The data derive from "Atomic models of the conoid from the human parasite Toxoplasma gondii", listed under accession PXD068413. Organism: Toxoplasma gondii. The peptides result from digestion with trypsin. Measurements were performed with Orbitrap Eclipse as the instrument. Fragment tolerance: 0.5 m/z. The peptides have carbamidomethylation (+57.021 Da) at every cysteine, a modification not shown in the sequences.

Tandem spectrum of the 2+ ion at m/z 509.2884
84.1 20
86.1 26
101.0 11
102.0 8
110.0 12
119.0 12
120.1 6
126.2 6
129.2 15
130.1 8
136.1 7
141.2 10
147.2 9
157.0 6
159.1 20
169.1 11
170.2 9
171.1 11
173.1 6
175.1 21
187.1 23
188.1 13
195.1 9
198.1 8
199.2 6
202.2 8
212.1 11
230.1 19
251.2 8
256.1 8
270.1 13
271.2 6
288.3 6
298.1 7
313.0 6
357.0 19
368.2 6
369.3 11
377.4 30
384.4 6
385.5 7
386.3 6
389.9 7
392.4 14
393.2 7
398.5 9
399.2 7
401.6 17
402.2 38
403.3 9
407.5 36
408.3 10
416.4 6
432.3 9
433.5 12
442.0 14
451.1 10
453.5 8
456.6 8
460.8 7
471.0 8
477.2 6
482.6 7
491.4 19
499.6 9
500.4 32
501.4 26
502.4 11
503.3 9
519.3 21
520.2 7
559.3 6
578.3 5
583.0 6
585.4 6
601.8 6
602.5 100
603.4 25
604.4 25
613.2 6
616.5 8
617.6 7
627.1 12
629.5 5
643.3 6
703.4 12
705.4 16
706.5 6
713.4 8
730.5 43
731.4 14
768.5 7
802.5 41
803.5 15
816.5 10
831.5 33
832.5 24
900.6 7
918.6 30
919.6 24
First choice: VSTQTVNLR - very high
Modified residues: none
Molecular formula: C42H76N14O15
Precursor error: +0.8 ppm
Backbone bonds with an ion: 6 of 8
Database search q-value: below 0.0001
Organism: Toxoplasma gondii
Neutral mass: 1016.562 Da
Stretches of unproven order: T5-V6, N7-L8
Fragment matches: 86.1 [imm L/I], 159.1 [a_2], 169.1 [b_2-H2O], 175.1 [y_1], 187.1 [b_2], 270.1 [b_3-H2O or y_2-H2O], 399.2 [b_4-NH3], 402.2 [y_3], 403.3 [y_3+i], 407.5 [y_7-H2O^2], 500.4 [parent-H2O^2], 585.4 [y_5-NH3], 602.5 [y_5], 603.4 [y_5+i], 616.5 [b_6], 713.4 [b_7-NH3 or y_6-NH3], 730.5 [y_6], 731.4 [y_6+i], 831.5 [y_7], 900.6 [y_8-H2O], 918.6 [y_8]